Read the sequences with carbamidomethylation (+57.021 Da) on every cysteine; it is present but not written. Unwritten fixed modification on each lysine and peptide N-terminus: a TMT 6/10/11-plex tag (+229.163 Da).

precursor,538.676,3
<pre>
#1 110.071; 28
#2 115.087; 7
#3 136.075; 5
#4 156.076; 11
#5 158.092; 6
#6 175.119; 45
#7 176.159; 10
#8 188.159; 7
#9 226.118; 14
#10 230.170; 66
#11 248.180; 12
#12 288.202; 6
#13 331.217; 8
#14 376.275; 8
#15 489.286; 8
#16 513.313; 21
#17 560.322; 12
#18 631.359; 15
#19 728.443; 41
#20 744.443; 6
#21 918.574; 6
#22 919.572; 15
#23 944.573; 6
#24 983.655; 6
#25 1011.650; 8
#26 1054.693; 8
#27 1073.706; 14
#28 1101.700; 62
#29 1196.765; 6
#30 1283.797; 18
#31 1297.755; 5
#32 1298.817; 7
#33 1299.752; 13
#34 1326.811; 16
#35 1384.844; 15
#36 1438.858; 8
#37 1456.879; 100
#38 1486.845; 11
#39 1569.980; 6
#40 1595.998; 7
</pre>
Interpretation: TSAAALKPQLR (0.99)
Modified residues: only the fixed ones
Calculated mass: 1613.0030 Da
Explained intensity: 49%
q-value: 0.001
Termini: one end was not made by the enzyme
Order not fixed by the main ion series: P8-Q9
Fragment assignments:
158.09  y1-NH3
175.12  y1
230.17  cleaved tag
288.20  y2
331.22  b1
489.29  b3
513.31  y4
560.32  b4
631.36  b5
744.44  b6
983.66  y6
1054.69  y7
1073.71  a7
1101.70  b7
1196.77  y9
1283.80  y10
1298.82  a9
1326.81  b9

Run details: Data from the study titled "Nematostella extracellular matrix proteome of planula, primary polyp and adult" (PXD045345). The sample analysed here came from Nematostella vectensis. Conditions of this sample: material: decellularized mesoglea (extracellular matrix). Protein digestion was performed with trypsin. The mass spectrometer used for acquisition was Q Exactive.